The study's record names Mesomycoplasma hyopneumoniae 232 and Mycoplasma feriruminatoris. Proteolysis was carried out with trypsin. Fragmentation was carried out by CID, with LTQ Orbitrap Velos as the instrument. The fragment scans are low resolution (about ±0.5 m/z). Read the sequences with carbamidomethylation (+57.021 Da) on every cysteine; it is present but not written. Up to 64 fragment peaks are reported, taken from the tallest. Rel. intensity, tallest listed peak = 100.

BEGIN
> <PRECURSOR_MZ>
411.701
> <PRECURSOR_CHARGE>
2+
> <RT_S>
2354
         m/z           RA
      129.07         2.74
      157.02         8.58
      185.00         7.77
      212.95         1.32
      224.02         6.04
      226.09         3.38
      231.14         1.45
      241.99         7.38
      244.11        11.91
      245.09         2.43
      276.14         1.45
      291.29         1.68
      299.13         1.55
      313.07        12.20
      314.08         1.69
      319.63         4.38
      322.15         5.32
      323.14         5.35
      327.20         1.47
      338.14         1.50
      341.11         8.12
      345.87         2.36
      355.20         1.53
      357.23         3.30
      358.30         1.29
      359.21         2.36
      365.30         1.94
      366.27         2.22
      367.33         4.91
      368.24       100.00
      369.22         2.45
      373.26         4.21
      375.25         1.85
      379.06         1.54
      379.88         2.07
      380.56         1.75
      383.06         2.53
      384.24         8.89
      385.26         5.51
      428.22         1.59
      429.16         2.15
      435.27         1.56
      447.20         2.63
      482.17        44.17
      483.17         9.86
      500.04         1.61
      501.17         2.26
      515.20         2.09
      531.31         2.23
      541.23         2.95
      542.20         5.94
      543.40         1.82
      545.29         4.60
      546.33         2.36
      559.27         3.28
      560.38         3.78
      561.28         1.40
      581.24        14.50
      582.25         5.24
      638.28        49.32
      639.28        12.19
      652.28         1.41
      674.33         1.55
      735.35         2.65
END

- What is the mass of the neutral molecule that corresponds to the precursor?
  821.387 Da; that is (m/z − 1.00728) times 2.

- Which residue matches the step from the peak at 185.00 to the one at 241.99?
  The peaks are 56.99 apart, matching glycine (G) with residue mass 57.02.

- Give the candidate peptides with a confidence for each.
    SPGVCFR | 0.99

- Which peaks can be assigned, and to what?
  368.24 (y6(2+)); 638.28 (y5); 482.17 (y3); 581.24 (y4); 313.07 (a4); 639.28 (y5 isotope); 157.02 (a2 or y1-H2O); 341.11 (b4); 185.00 (b2); 241.99 (b3); 224.02 (b3-H2O); 323.14 (b4-H2O); 322.15 (y2); 582.25 (y4 isotope); 319.63 (y5(2+)); 735.35 (y6); 501.17 (b5)

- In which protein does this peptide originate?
  DNA-directed RNA polymerase subunit beta (rpoB, Q5ZZS1, Mesomycoplasma hyopneumoniae), residues 148 to 154.

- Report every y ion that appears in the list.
  y2, y3, y4, y5 and y6.

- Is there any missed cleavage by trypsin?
  No, none.